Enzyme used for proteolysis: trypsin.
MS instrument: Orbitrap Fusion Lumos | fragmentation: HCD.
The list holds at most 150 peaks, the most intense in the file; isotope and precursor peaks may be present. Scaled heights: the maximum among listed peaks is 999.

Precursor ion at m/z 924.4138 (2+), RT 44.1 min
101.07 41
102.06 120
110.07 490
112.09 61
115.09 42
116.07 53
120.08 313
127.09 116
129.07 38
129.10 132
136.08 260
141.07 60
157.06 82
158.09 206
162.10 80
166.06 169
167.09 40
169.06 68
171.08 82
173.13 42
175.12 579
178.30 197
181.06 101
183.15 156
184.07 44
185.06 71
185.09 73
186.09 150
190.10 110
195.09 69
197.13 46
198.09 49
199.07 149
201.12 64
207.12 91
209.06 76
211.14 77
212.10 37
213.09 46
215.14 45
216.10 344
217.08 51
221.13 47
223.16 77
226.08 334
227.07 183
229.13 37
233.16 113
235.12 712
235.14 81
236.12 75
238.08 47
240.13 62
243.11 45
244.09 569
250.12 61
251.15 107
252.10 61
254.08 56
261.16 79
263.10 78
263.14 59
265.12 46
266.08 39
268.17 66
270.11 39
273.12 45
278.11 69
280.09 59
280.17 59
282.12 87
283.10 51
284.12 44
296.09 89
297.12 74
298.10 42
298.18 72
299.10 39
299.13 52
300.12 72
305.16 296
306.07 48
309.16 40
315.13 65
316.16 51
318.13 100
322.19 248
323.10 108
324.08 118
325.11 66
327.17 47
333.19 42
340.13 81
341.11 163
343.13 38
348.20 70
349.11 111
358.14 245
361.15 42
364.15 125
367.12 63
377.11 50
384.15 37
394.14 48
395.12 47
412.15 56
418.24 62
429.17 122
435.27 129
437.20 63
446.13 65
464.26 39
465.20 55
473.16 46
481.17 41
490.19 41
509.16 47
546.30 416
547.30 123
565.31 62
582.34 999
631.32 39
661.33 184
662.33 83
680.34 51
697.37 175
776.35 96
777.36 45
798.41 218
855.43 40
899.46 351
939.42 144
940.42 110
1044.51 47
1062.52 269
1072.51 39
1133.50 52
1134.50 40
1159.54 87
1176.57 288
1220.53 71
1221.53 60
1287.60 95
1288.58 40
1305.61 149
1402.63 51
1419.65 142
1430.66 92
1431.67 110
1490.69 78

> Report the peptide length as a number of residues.
Peptide length = 15 residues.

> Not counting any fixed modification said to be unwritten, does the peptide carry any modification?
No, none to report.

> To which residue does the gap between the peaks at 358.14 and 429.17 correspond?
Observed difference: 71.03. Matching residue: alanine (A). Residue mass: 71.04.

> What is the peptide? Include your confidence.
NENANENYTTDFIFR
Confidence: near certain
Could also be: none close

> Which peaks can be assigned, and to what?
175.12 [y(1)]; 322.19 [y(2)]; 435.27 [y(3)]; 582.34 [y(4)]; 697.37 [y(5)]; 798.41 [y(6)]; 899.46 [y(7)]; 1062.52 [y(8)]; 1176.57 [y(9)]; 1305.61 [y(10)]; 1419.65 [y(11)]; 1490.69 [y(12)]; 244.09 [b(2)]; 358.14 [b(3)]; 429.17 [b(4)]; 158.09 [y(1)-NH3]; 305.16 [y(2)-NH3]; 418.24 [y(3)-NH3]; 565.31 [y(4)-NH3]; 680.34 [y(5)-NH3]; 1044.51 [y(8)-H2O]; 1159.54 [y(9)-NH3]; 1287.60 [y(10)-H2O]; 1288.58 [y(10)-NH3]; 1402.63 [y(11)-NH3]; 226.08 [b(2)-H2O]; 227.07 [b(2)-NH3]; 340.13 [b(3)-H2O]; 341.11 [b(3)-NH3]; 412.15 [b(4)-NH3]; 216.10 [a(2)]; 186.09 [int. NA]; 199.07 [int. TD-H2O]; 217.08 [int. TD]; 233.16 [int. FI-CO]; 250.12 [int. NY-CO]; 261.16 [int. FI]; 263.10 [int. DF]; 265.12 [int. YT]; 278.11 [int. NY]; 297.12 [int. ENA-H2O]; 300.12 [int. TTD-H2O]; 315.13 [int. ENA]; 318.13 [int. TTD]; 364.15 [int. TDF]; 465.20 [int. TTDF]; 102.06 [Imm-E]; 112.09 [Imm-R-NH3]; 120.08 [Imm-F]; 136.08 [Imm-Y]

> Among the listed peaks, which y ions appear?
y1, y2, y3, y4, y5, y6, y7, y8, y9, y10, y11 and y12.

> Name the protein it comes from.
ATP-dependent 6-phosphofructokinase (O3P69_000522, A0AAW0UUZ1), residues 835 to 849 (other genes whose proteins hold it: 1).

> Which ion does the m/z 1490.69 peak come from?
The signal at m/z 1490.69 corresponds to y(12), namely the last 12 residues (ANENYTTDFIFR), charge 1+.